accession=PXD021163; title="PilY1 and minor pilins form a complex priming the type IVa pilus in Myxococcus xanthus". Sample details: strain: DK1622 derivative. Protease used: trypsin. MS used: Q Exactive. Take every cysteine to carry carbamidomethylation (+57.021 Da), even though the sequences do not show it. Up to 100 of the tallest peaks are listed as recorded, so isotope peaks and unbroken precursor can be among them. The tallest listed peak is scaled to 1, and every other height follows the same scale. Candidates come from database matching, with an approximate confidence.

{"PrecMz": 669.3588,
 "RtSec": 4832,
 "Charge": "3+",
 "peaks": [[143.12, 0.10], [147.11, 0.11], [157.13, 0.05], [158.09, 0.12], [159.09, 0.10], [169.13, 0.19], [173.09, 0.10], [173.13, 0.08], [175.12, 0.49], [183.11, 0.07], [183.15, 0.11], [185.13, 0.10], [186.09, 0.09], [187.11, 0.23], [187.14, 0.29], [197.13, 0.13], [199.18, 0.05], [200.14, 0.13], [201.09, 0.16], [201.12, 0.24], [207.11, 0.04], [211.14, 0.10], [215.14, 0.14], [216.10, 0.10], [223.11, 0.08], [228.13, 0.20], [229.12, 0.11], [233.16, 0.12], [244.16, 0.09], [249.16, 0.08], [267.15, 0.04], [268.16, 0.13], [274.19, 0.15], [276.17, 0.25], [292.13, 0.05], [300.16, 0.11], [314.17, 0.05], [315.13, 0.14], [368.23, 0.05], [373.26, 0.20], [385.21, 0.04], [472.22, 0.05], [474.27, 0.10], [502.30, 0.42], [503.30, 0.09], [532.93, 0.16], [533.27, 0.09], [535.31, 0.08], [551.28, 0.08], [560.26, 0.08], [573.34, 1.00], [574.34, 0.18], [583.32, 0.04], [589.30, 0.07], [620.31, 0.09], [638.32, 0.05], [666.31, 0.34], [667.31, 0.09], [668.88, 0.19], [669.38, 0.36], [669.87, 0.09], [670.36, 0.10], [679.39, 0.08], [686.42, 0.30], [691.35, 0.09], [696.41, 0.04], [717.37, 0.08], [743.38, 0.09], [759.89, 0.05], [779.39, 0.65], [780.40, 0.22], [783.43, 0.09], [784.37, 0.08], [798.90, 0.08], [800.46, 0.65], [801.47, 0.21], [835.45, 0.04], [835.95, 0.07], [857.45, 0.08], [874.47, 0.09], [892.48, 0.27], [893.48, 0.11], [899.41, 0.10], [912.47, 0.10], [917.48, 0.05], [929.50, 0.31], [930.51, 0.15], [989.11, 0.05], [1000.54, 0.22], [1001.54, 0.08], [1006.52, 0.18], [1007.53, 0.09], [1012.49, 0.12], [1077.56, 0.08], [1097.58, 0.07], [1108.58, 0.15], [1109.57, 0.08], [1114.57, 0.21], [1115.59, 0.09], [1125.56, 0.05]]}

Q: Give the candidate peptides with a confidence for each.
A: KTSYADILNAENLAEVVR [very high]

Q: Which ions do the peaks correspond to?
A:
* 157.13 = LA-CO internal
* 158.09 = y1-NH3
* 159.09 = b3++
* 173.09 = AE-CO internal
* 175.12 = y1
* 185.13 = LA internal
* 186.09 = NA internal
* 200.14 = LN-CO internal
* 201.09 = AE internal
* 201.12 = DI-CO internal
* 228.13 = LN internal
* 229.12 = DI internal
* 274.19 = y2
* 300.16 = b3-NH3
* 314.17 = LAE internal
* 315.13 = NAE internal
* 373.26 = y3
* 502.30 = y4
* 503.30 = y4 13C
* 551.28 = b5
* 573.34 = y5
* 574.34 = y5 13C
* 666.31 = b6
* 667.31 = b6 13C
* 686.42 = y6
* 717.37 = b13++
* 779.39 = b7
* 780.40 = b7 13C
* 783.43 = y7-NH3
* 800.46 = y7
* 801.47 = y7 13C
* 874.47 = b8-H2O
* 892.48 = b8
* 893.48 = b8 13C
* 912.47 = y8-NH3
* 929.50 = y8
* 930.51 = y8 13C
* 1000.54 = y9
* 1001.54 = y9 13C
* 1006.52 = b9
* 1007.53 = b9 13C
* 1077.56 = b10
* 1114.57 = y10